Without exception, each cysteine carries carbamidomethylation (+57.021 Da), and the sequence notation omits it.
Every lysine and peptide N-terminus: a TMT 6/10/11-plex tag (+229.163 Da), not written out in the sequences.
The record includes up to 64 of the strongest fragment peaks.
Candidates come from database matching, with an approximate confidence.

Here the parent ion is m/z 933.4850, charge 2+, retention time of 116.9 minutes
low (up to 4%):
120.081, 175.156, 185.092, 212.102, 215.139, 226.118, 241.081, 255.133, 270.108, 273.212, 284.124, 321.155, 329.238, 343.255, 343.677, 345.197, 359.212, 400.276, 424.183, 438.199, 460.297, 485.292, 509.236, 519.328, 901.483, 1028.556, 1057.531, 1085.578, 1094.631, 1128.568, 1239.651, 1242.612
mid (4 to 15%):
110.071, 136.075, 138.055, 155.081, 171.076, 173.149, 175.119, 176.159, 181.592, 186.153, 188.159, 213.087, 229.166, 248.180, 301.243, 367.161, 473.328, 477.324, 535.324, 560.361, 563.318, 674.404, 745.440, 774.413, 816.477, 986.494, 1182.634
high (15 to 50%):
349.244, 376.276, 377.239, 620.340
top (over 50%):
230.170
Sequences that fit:
1. FWGPGPDAANM(+15.99)TK (confidence 99%)
Modified residues: oxidation on M11
Molecular formula: C79[13C]8H130N18[15N]2O23S
Monoisotopic mass: 1864.9548 Da
Error: +0.4 ppm
Observed mass: 1864.955 Da
Identified fragments: {"120.081": "imm. F", "212.102": "int. GPG", "230.170": "intact tag", "270.108": "int. GPD", "284.124": "int. PDA", "349.244": "a1+", "367.161": "int. PGPD", "376.276": "y1+", "377.239": "b1+", "438.199": "int. PGPDA", "460.297": "y2-NH3+", "477.324": "y2+", "509.236": "int. PGPDAA", "535.324": "a2+", "560.361": "y3-CH4SO+", "563.318": "b2+", "620.340": "b3+", "674.404": "y4-CH4SO+", "745.440": "y5-CH4SO+", "774.413": "b5+", "816.477": "y6-CH4SO+", "901.483": "precursor-CH4SO++", "986.494": "b7+", "1028.556": "y8-CH4SO+", "1057.531": "b8+", "1085.578": "y9-CH4SO+", "1128.568": "b9+", "1182.634": "y10-CH4SO+", "1239.651": "y11-CH4SO+", "1242.612": "b10+"}

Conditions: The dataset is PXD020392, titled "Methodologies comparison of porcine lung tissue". Organism(s): Sus scrofa domesticus. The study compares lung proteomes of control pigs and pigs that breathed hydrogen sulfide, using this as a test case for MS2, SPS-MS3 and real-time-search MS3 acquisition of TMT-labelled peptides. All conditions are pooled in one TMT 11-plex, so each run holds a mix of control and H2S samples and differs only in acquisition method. Protease: trypsin. Precursors were fragmented using HCD; instrument: Orbitrap Fusion Lumos.